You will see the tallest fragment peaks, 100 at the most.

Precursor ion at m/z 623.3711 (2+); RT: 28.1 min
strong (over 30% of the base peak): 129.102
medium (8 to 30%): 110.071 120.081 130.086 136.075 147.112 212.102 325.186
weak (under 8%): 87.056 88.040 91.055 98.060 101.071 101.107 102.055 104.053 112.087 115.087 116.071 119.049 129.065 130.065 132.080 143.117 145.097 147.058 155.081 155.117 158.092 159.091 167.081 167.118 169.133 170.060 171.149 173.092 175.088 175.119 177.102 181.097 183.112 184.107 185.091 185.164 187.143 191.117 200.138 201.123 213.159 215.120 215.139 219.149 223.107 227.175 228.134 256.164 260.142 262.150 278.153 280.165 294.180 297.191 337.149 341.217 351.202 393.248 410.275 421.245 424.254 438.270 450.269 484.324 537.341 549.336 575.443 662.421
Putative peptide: MKPNILVVGFK
Confidence: near certain
Mods: none; Formula: C59H100N14O13S; Error: -3.1 ppm; Source protein: Solute carrier family 12 member 3 (SLC12A3, P55017); Protein positions: 733-743; Species: Homo sapiens; Observed mass: 1244.728 Da; Residues whose order the peaks leave open: M1-K2, P3-I5
Annotated peaks:
- 147.112: y1
- 294.180: y2
- 351.202: y3
- 450.269: y4
- 549.336: y5
- 662.421: y6
- 260.142: b2
- 129.102: y1-H2O
- 130.086: y1-NH3
- 87.056: immonium N
- 101.107: immonium K
- 104.053: immonium M
- 120.081: immonium F

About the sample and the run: Organism: Homo sapiens. Recorded for this sample: material: urinary exosomes. The peptides come from proteins digested with trypsin. Fragmentation type: HCD.